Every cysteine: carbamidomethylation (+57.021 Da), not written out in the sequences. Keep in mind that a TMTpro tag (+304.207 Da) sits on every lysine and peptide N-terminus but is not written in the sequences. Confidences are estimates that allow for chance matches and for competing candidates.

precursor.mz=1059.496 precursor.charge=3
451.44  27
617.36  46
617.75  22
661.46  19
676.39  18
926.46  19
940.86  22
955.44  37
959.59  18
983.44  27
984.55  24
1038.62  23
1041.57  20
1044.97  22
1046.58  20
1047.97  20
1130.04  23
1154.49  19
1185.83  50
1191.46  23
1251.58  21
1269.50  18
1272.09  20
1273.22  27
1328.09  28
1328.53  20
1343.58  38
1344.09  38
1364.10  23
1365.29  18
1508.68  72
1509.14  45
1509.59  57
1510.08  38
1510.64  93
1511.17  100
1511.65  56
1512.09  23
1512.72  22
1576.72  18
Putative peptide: WSGFSGGAIECETAENTEECIAK + a sodium ion in place of a proton (+21.982 Da) (site open)
Chance of being right: 40%
Competing matches: something else, 60%
Precursor neutral mass: 3175.466 Da
Peak assignments: y3-H2O or b3-H2O at 617.36, y22²⁺ at 1344.09, b21²⁺ at 1328.09, b7 at 983.44, y1 at 451.44, b19²⁺ at 1191.46, y13²⁺ at 940.86, y8-NH3 at 1251.58, b6 at 926.46, y7 or y18²⁺ at 1154.49

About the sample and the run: Organism(s): Homo sapiens. The digesting enzyme was trypsin. Mass spectrometer: Orbitrap Fusion Lumos. Fragmentation method: CID. Fragment tolerance: 0.5 m/z.